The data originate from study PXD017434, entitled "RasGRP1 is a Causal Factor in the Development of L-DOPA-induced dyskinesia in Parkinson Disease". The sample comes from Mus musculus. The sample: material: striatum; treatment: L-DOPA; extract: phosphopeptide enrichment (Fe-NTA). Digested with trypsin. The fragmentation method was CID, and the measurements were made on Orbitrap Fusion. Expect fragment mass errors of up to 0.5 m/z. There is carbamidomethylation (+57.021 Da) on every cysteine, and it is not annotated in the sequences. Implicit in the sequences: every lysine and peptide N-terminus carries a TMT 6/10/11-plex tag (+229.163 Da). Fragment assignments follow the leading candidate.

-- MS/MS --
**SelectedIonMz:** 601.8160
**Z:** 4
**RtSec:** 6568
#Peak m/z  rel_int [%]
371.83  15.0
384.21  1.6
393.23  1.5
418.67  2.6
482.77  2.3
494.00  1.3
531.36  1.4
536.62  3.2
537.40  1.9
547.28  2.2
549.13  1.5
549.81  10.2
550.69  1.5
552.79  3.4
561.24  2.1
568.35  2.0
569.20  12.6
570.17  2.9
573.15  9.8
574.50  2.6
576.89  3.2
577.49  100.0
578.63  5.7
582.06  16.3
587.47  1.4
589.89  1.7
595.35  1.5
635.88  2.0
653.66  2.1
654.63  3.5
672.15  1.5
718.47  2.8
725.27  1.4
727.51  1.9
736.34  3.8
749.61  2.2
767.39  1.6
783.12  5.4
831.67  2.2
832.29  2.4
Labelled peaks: 371.83 (y4²⁺), 549.81 (y7²⁺), 418.67 (b5-H3PO4²⁺), 482.77 (b6-H3PO4²⁺), 547.28 (b7-H3PO4²⁺), 718.47 (b10-H3PO4²⁺), 783.12 (b11-H3PO4²⁺), 577.49 (parent-H3PO4⁴⁺)
Best match: FSFRS[+79.9663]QEDLNEPIKR
Confidence: likely
Runners-up: FS[+79.9663]FRSQEDLNEPIKR (unlikely)
The fragments leave the site open.
Species: Mus musculus
Precursor neutral mass: 2403.235 Da